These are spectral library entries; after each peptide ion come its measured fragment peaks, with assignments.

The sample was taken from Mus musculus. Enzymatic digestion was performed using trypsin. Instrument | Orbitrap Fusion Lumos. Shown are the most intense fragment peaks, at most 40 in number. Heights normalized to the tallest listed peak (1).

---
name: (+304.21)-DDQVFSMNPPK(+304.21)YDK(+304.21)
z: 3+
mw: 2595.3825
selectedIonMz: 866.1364
ms2:
  - [120.0808, 0.13, "immonium F"]
  - [230.1702, 0.30]
  - [232.1769, 0.12]
  - [305.2144, 0.35, "cleaved tag"]
  - [323.2249, 0.15]
  - [381.7034, 0.11]
  - [388.2876, 0.17]
  - [418.2988, 0.10]
  - [420.2411, 0.13, "b1"]
  - [434.2568, 0.21]
  - [451.3192, 0.44, "y1"]
  - [535.2684, 0.42, "b2"]
  - [547.3410, 0.30]
  - [548.3737, 0.38]
  - [566.3462, 0.13, "y2"]
  - [663.3287, 0.44, "b3"]
  - [677.9075, 0.10]
  - [715.4294, 0.12]
  - [729.4135, 0.10, "y3"]
  - [748.4507, 0.16]
  - [762.3961, 0.41, "b4"]
  - [774.9263, 0.10]
  - [839.4885, 0.11]
  - [905.5042, 0.15, "int PPK(+304.21)YD"]
  - [909.4698, 0.18, "b5"]
  - [978.4865, 0.15, "b6-H2O"]
  - [996.4955, 0.24, "b6"]
  - [1017.6307, 0.11]
  - [1098.6283, 0.10]
  - [1127.5360, 0.12, "b7"]
  - [1185.7129, 0.15]
  - [1194.6749, 0.16]
  - [1219.1404, 0.10]
  - [1241.5787, 0.33, "b8"]
  - [1258.7638, 0.31, "y5"]
  - [1355.8195, 1.00, "y6"]
  - [1549.7266, 0.10]
  - [1629.0585, 0.12]
  - [1666.9698, 0.10]
  - [1730.9799, 0.24]
Certainty: confident

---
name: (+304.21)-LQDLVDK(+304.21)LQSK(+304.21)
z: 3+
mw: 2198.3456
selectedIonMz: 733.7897
ms2:
  - [149.2066, 0.39]
  - [175.1189, 0.17]
  - [230.1698, 0.70]
  - [232.1766, 0.22]
  - [305.2140, 0.48, "cleaved tag"]
  - [319.1931, 0.19]
  - [388.2879, 0.24]
  - [418.2984, 0.77, "b1"]
  - [451.3202, 0.43, "y1"]
  - [538.3521, 0.66, "y2"]
  - [546.3579, 0.32, "b2"]
  - [614.3257, 0.33]
  - [649.3843, 0.21, "y3-NH3"]
  - [661.3839, 1.00, "b3"]
  - [666.4092, 0.68, "y3"]
  - [769.9911, 0.54, "y8²⁺"]
  - [774.4690, 0.58, "b4"]
  - [779.4935, 0.50, "y4"]
  - [817.5097, 0.22]
  - [873.5354, 0.40, "b5"]
  - [891.5327, 0.33, "y10²⁺"]
  - [948.0775, 0.18]
  - [988.5626, 0.85, "b6"]
  - [1051.6677, 0.23]
  - [1056.6776, 0.18]
  - [1211.7957, 0.65, "y5"]
  - [1420.8628, 0.25, "b7"]
  - [1497.8673, 0.20]
  - [1533.9551, 0.28, "b8"]
  - [1662.0049, 0.28, "b9"]
  - [1872.1069, 0.17]
  - [1878.0674, 0.27]
  - [1885.1012, 0.36]
  - [1889.0925, 0.26]
  - [1890.1163, 0.38]
  - [1967.1700, 0.19]
  - [1970.1843, 0.44]
  - [2025.1973, 0.28]
  - [2038.2129, 0.88]
  - [2181.3269, 0.29]
Certainty: confident

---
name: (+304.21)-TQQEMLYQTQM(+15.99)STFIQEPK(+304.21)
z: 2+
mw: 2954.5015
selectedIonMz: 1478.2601
ms2:
  - [188.8939, 0.03]
  - [192.2799, 0.03]
  - [201.0426, 0.02]
  - [230.1120, 0.03, "int QT"]
  - [230.1695, 0.07]
  - [280.1991, 0.03]
  - [299.7227, 0.03]
  - [305.2141, 0.09, "cleaved tag"]
  - [332.3163, 0.03]
  - [352.8773, 0.03]
  - [382.8006, 0.03]
  - [388.2869, 0.05]
  - [396.2127, 0.03]
  - [406.2613, 0.07, "b1"]
  - [451.3189, 0.12, "y1"]
  - [458.7578, 0.03]
  - [506.3241, 0.03, "a2"]
  - [534.3194, 0.06, "b2"]
  - [548.3718, 1.00, "y2"]
  - [566.2459, 0.03]
  - [597.2918, 0.03]
  - [659.4026, 0.12, "y3-H2O"]
  - [662.3776, 0.10, "b3"]
  - [677.4144, 0.13, "y3"]
  - [763.4246, 0.04, "a4"]
  - [788.4465, 0.08, "y4-NH3"]
  - [791.4206, 0.21, "b4"]
  - [805.4710, 0.11, "y4"]
  - [894.4698, 0.05, "a5"]
  - [918.5565, 0.09, "y5"]
  - [922.4593, 0.29, "b5"]
  - [1035.5433, 0.32, "b6"]
  - [1066.6354, 0.04]
  - [1166.6724, 0.05, "y7"]
  - [1170.6168, 0.05, "a7"]
  - [1198.6074, 0.18, "b7"]
  - [1216.6455, 0.03]
  - [1326.6635, 0.13, "b8"]
  - [1427.7209, 0.04, "b9"]
  - [1495.1895, 0.03]
Certainty: confident

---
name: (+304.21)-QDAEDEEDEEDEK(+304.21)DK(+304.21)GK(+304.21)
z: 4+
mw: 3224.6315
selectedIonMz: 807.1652
ms2:
  - [173.1492, 0.14]
  - [230.1699, 1.00]
  - [233.1799, 0.39]
  - [245.0763, 0.13, "int ED"]
  - [305.2141, 0.70, "cleaved tag"]
  - [388.2882, 0.25]
  - [405.2786, 0.11, "a1"]
  - [433.2728, 0.55, "b1"]
  - [451.3196, 0.20, "y1"]
  - [508.3417, 0.46, "y2"]
  - [548.2999, 0.89, "b2"]
  - [619.3369, 0.41, "b3"]
  - [714.8768, 0.09]
  - [748.3795, 0.33, "b4"]
  - [774.8970, 0.09]
  - [780.5079, 0.17]
  - [863.4071, 0.50, "b5"]
  - [867.0259, 0.09]
  - [940.6443, 0.59, "y3"]
  - [992.4501, 0.18, "b6"]
  - [996.0709, 0.10]
  - [1022.5061, 0.18]
  - [1055.6691, 0.17, "y4"]
  - [1121.4891, 0.13, "b7"]
  - [1236.5197, 0.33, "b8"]
  - [1366.5616, 0.09]
  - [1549.7837, 0.45]
  - [1609.6366, 0.13, "b11"]
  - [1617.0143, 0.27, "y6"]
  - [1990.1342, 0.10, "y9"]
  - [2287.0112, 0.14]
  - [2364.2405, 0.12]
  - [2519.2000, 0.09]
  - [2842.3706, 0.10]
  - [2888.3716, 0.18]
  - [2896.3857, 0.14]
  - [2904.3811, 0.17]
  - [2995.4692, 0.12]
  - [3054.5051, 0.22]
  - [3066.5078, 0.51]
Certainty: confident

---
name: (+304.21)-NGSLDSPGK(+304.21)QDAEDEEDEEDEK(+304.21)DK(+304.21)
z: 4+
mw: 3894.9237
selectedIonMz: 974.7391
ms2:
  - [173.1495, 0.07]
  - [230.1698, 0.58]
  - [233.1798, 0.19]
  - [305.2140, 0.41, "cleaved tag"]
  - [388.2878, 0.16]
  - [419.2574, 0.25, "b1"]
  - [451.3196, 0.67, "y1"]
  - [476.2785, 0.09, "b2"]
  - [563.3105, 0.22, "b3"]
  - [566.3461, 0.19, "y2"]
  - [676.3959, 0.16, "b4"]
  - [774.3987, 0.09, "b5-NH3"]
  - [791.4218, 1.00, "b5"]
  - [830.4683, 0.11, "int PGK(+304.21)QD"]
  - [878.4529, 0.28, "b6"]
  - [917.5026, 0.08]
  - [957.4726, 0.09]
  - [972.5781, 0.10]
  - [998.6448, 0.12, "y3"]
  - [1032.5233, 0.07, "b8"]
  - [1035.8446, 0.08, "y19³⁺"]
  - [1127.6921, 0.21, "y4"]
  - [1464.8285, 0.09, "b9"]
  - [1500.8070, 0.08, "y7"]
  - [1553.7897, 0.10]
  - [1592.8922, 0.08, "b10"]
  - [1707.9128, 0.26, "b11"]
  - [1710.8748, 0.09]
  - [1718.7988, 0.09]
  - [1873.9158, 0.10, "y10"]
  - [1948.4611, 0.08, "precursor²⁺"]
  - [2189.0271, 0.09, "y13"]
  - [2396.1462, 0.09, "b17"]
  - [3106.5190, 0.23]
  - [3445.6306, 0.07, "b23"]
  - [3582.6855, 0.07]
  - [3667.7566, 0.10]
  - [3717.7712, 0.08]
  - [3735.8066, 0.13]
  - [3878.9001, 0.07]
Certainty: confident